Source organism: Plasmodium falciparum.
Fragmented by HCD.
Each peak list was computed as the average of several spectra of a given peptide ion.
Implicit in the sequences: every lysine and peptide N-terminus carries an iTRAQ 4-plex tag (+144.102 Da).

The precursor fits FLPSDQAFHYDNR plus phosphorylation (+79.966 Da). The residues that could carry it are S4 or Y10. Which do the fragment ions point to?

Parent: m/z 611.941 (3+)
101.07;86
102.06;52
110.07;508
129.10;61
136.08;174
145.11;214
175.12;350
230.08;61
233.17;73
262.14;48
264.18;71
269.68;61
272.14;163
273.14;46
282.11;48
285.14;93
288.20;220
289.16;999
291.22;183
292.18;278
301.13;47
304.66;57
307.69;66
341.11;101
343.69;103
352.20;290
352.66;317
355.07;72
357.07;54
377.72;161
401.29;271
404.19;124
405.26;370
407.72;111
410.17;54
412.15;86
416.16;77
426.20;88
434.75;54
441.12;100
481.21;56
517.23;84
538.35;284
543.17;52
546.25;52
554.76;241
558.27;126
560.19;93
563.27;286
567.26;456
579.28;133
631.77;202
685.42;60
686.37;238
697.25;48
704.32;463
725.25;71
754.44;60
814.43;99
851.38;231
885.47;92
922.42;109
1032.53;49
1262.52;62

There is a fit between y5++ at 352.66, y4 at 567.26 and y5 at 704.32 and S4, and none between y5++ at 352.66, y4 at 567.26 and y5 at 704.32 and Y10. Site: S4. Peptide: FLPS[Phospho]DQAFHYDNR.

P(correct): 99%
Assignments: {"101.07": "immonium Q", "110.07": "immonium H", "136.08": "immonium Y", "145.11": "intact tag", "175.12": "y1", "230.08": "int DN", "264.18": "a1", "272.14": "y2-NH3", "273.14": "int HY-CO", "285.14": "int FH", "289.16": "y2", "292.18": "b1", "301.13": "int HY", "352.66": "y5++", "404.19": "y3", "405.26": "b2", "416.16": "int HYD", "426.20": "y6++", "517.23": "y8-NH3++", "567.26": "y4", "579.28": "prec-H3PO4+++", "686.37": "b5-H3PO4", "704.32": "y5", "814.43": "b6-H3PO4", "851.38": "y6", "885.47": "b7-H3PO4", "922.42": "y7", "1032.53": "b8-H3PO4"}